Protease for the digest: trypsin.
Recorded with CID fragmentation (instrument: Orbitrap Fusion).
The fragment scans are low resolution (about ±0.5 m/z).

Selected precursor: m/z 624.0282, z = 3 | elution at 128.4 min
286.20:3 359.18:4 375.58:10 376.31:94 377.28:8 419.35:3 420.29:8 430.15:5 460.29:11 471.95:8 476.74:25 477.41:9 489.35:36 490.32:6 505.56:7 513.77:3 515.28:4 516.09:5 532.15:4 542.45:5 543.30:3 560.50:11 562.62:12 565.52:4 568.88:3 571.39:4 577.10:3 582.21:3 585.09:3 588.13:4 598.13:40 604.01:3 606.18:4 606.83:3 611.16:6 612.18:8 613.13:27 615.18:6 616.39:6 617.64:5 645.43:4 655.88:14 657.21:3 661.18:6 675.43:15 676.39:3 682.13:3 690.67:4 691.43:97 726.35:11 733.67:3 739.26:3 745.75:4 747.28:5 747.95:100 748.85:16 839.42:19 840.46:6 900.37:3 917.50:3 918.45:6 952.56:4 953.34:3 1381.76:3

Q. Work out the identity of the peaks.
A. y1 +K(+229.16) (376.31), y2 +I (489.35), y3 +A (560.50), y4 +D (675.43), y7 +GDA (918.45), b5 (726.35), b6 +I (839.42), b7 +L (952.56), b7++ (476.74), b9++ +GD (562.62), b10++ +A (598.13), b11++ +D (655.88), b12 +A (1381.76), b12++ (691.43), b13++ +I (747.95), y3-H2O (542.45), y1 M+1 (377.28), y2 M+1 (490.32), y4 M+1 (676.39), b6 M+1 (840.46)

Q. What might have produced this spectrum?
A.
1. (+229.16)-ANPVDILGDADAIK(+229.16) - 99%

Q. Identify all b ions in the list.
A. b5, b6, b7, b9, b10, b11, b12 and b13.

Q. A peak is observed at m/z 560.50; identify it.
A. That's y3 at m/z 560.50, in other words the last 3 residues (AIK), charge 1+.

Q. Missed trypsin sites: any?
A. No missed cleavages.

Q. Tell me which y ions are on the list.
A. y1, y2, y3, y4 and y7.